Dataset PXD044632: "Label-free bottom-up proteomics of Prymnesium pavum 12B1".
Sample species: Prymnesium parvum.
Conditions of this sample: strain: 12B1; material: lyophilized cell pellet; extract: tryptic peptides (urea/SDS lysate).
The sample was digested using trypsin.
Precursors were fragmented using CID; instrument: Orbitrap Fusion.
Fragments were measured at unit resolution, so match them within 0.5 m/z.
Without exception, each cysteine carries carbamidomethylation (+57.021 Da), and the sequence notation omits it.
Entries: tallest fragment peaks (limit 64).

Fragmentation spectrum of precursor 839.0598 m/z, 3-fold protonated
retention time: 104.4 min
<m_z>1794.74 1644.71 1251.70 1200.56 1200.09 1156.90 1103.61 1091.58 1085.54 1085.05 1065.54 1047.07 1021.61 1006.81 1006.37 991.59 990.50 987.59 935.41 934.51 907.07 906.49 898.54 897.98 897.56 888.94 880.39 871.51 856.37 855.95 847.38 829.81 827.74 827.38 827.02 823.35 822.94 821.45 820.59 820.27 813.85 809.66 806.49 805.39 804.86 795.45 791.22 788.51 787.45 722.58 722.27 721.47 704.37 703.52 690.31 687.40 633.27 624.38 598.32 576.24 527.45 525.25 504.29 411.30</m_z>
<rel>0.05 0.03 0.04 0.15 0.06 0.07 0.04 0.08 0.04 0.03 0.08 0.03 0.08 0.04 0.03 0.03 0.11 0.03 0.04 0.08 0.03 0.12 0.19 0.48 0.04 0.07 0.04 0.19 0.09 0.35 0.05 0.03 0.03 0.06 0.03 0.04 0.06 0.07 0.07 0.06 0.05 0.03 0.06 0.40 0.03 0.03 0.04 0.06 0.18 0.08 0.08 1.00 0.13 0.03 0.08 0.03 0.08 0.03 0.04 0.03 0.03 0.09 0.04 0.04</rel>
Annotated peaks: y3 +TYK (411.30) | y4 +N (525.25) | y5 +V (624.38) | y6 +P (721.47) | y7 +V (820.59) | y8 +N (934.51) | y9 +S (1021.61) | y14 2+ (855.95) | y15 2+ +T (906.49) | y17 2+ +EA (1006.81) | b4 (504.29) | b5 +E (633.27) | b6 +A (704.37) | b7 +T (805.39) | b9 +PY (1065.54) | b10 +W (1251.70) | b15 (1794.74) | b15 2+ (897.98) | b19 2+ (1103.61) | y6-H2O (703.52) | y15-H2O 2+ (897.56) | b6-NH3 (687.40) | b7-H2O (787.45) | b15-H2O 2+ (888.94) | b7-H2O isotope (788.51) | b7 isotope (806.49) | y8 isotope (935.41)
Possible identities:
1) QDFLEATPYWDQSNVPVNTYK (prob. 99%)
Chemical formula: C115H163N27O37 | Share of listed intensity explained: 63% | Bonds covered: 14 of 20 | Source protein: ferredoxin--NADP(+) reductase (AB1Y20_018307, A0AB34JQG2) | Position in protein: 53-73